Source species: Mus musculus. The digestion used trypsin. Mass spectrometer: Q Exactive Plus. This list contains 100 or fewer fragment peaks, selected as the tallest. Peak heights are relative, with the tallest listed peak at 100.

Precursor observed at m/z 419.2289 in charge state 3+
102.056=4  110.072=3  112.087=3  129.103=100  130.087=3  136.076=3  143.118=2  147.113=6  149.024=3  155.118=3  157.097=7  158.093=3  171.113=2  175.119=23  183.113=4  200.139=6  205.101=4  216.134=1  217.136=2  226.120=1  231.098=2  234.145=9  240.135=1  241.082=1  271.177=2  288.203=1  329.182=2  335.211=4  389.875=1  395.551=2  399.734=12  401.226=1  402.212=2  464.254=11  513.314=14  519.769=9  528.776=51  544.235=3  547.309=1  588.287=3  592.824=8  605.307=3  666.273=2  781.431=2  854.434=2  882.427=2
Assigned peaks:
102.056	E immonium
112.087	R-NH3 immonium
158.093	y1-NH3
175.119	y1
183.113	b2-NH3
200.139	b2
226.120	int(PQ)
271.177	y2-NH3
288.203	y2
329.182	b3
335.211	y5(2+)
395.551	y9(3+)
399.734	y6(2+)
464.254	y7(2+)
513.314	y4
519.769	y8-H2O(2+)
528.776	y8(2+)
544.235	int(EEER)
592.824	y9(2+)
781.431	y6-NH3
What it could be:
- AKEEERPQIR | firm, 99%
Modifications: none
Monoisotopic mass: 1254.6680 Da
Precursor error: -2.5 ppm
Explained intensity: 50%
Bond coverage: 8 of 9
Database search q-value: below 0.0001
Protein: Unconventional myosin-Va (Myo5a, Q99104)
Protein positions: 1188-1197
Protein's organism: Mus musculus
Measured neutral mass: 1254.665 Da
Residues the ladder does not order: P7-Q8